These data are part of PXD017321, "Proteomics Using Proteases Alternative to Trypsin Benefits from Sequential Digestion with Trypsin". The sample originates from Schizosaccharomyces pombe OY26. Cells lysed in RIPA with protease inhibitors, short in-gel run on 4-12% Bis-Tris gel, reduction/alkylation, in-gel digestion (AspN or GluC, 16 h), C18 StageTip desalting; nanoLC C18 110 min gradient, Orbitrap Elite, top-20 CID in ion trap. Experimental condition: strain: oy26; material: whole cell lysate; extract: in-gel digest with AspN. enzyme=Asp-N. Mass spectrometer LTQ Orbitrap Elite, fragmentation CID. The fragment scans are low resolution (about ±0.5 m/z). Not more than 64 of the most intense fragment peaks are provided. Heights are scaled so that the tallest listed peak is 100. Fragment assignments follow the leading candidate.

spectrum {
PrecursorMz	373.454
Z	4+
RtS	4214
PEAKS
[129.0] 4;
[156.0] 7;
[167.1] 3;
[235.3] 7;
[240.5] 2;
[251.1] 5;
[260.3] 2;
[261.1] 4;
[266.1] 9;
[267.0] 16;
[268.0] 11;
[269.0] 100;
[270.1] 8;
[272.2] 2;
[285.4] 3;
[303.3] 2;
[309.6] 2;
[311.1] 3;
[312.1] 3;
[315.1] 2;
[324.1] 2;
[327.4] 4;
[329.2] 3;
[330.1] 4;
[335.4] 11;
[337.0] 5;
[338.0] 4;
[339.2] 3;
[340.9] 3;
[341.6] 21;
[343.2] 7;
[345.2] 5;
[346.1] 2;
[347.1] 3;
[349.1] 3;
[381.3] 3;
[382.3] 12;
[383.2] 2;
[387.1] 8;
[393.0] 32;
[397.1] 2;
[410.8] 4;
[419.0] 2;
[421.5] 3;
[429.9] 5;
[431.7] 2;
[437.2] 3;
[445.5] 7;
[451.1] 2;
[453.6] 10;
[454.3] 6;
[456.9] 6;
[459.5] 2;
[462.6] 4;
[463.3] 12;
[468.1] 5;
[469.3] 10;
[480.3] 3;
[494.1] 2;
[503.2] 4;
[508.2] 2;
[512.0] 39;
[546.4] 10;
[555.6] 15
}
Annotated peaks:
156.0 → y1 +H
269.0 → y2 +L
382.3 → y3 +L
469.3 → y4 +S
324.1 → b3 +DAH
437.2 → b4 +L
508.2 → b5 +A
512.0 → b10++
341.6 → b10+++
555.6 → b11++ +S
546.4 → b11-H2O++
383.2 → y3 iso1
Plausible peptides:
1. DAHLAKLASDSLLH	99%
Modifications: none
Elemental formula: C65H107N19O21
Share of listed intensity explained: 45%
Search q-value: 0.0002
Protein match: 5-aminolevulinate synthase, mitochondrial (hem1, O14092)
Position in protein: 466-479
Taxon: Schizosaccharomyces pombe
Precursor neutral mass: 1489.787 Da